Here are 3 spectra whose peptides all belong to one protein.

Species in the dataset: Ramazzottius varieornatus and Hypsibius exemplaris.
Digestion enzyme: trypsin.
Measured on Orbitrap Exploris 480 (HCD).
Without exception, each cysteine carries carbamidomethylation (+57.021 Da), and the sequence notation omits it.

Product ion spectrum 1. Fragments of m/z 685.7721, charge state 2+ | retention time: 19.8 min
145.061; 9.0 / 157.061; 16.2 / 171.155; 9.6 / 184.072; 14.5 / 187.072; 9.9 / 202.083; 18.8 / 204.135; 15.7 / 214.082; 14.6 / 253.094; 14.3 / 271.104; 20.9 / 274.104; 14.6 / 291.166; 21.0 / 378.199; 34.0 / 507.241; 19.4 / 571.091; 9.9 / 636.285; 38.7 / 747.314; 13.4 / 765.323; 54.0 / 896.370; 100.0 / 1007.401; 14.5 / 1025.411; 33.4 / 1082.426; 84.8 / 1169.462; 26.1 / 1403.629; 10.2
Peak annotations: y2 204.135; y3 291.166; y4 378.199; y5 507.241; y6 636.285; y7 765.323; y8 896.370; y9 1025.411; y10 1082.426; y11 1169.462; b3 202.083; y7-H2O 747.314; y9-H2O 1007.401; b3-H2O 184.072; b4-H2O 271.104; int. GS 145.061; int. GE 187.072; int. SGE 274.104
Assignment: GGSSGEMEEESSGK
How sure: 99%

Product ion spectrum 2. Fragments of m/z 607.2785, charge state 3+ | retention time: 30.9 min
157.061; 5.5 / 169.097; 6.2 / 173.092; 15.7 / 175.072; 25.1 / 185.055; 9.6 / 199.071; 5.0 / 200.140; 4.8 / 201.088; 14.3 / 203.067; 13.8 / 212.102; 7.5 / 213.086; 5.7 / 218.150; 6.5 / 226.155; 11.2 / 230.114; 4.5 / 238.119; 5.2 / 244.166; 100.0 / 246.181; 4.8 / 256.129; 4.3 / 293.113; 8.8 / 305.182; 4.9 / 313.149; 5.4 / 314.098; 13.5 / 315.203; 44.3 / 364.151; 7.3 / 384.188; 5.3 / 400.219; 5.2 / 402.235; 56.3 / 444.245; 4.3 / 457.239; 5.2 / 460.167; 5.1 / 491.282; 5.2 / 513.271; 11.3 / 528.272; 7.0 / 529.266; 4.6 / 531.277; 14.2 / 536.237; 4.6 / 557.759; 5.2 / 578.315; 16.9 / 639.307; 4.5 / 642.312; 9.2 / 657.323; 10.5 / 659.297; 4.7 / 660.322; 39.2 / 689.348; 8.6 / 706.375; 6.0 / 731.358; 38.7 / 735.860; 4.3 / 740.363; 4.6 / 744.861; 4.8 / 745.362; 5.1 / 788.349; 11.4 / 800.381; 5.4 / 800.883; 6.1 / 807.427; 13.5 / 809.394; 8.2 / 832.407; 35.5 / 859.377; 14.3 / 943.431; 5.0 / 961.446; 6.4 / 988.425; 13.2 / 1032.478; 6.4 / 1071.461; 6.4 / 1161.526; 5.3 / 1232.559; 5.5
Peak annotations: y2 218.150; y3 305.182; y4 402.235; y5 531.277; y6 660.322; y7 731.358; y8 832.407; y9 961.446; y10 1032.478; y11 1161.526; y12 1232.559; y15++ 744.861; y16++ 809.394; b2 203.067; b5 460.167; b7 659.297; b8 788.349; b9 859.377; b10 988.425; y2-H2O 200.140; y5-H2O 513.271; y6-H2O 642.312; y9-H2O 943.431; y15-H2O++ 735.860; y16-H2O++ 800.381; b2-H2O 185.055; b3-H2O 314.098; b11-H2O 1071.461; b11-H2O++ 536.237; a2 175.072; int. TA 173.092; int. AE 201.088; int. PSA-H2O 238.119; int. PSA 256.129; int. AKAE 400.219; y15++ isotope 745.362; y16-H2O++ isotope 800.883
Assignment: DSEGAKAEAETAEEPSAK
How sure: 99%

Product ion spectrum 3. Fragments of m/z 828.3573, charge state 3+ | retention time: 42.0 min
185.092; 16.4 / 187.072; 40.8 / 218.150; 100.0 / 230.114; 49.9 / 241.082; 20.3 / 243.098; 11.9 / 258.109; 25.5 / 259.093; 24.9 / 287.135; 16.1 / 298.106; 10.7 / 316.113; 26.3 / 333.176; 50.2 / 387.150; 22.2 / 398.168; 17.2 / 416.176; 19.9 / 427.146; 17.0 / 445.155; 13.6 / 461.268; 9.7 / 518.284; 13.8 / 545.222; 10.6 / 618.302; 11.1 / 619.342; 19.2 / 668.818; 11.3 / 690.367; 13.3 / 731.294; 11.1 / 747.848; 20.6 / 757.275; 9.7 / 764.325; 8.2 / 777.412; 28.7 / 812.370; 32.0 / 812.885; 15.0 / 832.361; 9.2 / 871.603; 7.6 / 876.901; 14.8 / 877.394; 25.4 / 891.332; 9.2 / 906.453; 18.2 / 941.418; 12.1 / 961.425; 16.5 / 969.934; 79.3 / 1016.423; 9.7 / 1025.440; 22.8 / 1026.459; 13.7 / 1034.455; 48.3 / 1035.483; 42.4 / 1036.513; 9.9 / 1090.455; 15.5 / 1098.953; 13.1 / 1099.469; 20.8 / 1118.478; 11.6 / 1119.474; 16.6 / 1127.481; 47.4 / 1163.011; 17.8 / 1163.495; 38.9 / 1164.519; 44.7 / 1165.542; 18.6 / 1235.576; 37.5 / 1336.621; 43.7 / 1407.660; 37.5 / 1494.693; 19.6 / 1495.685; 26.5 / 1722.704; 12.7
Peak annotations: y2 218.150; y3 333.176; y4 461.268; y5 518.284; y6 619.342; y7 690.367; y8 777.412; y9 906.453; y10 1035.483; y11 1164.519; y12 1235.576; y12++ 618.302; y13 1336.621; y13++ 668.818; y14 1407.660; y15 1494.693; y15++ 747.848; y16++ 812.370; y17++ 876.901; y18++ 941.418; y19++ 969.934; y20++ 1034.455; y21++ 1098.953; y22++ 1127.481; y23++ 1163.011; b3 230.114; b4 287.135; b5 416.176; b6 545.222; b8 731.294; y19-NH3++ 961.425; y20-H2O++ 1025.440; y21-NH3++ 1090.455; y22-H2O++ 1118.478; b5-H2O 398.168; int. GE 187.072; int. EE-H2O 241.082; int. AGE 258.109; int. EE 259.093; int. GEE-H2O 298.106; int. GEE 316.113; int. AGEE 387.150; int. EEGE 445.155; y15 isotope 1495.685
Assignment: SAAGEEGEEESATAEEESATGKDAK
How sure: 99%

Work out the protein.
Reelin domain-containing protein (RvY_09979, A0A1D1VB89, Ramazzottius varieornatus).

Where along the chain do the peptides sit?
DSEGAKAEAETAEEPSAK (280-297), GGSSGEMEEESSGK (485-498), SAAGEEGEEESATAEEESATGKDAK (596-620).

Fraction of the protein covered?
Coverage by residue: 57 of 1109 (5%).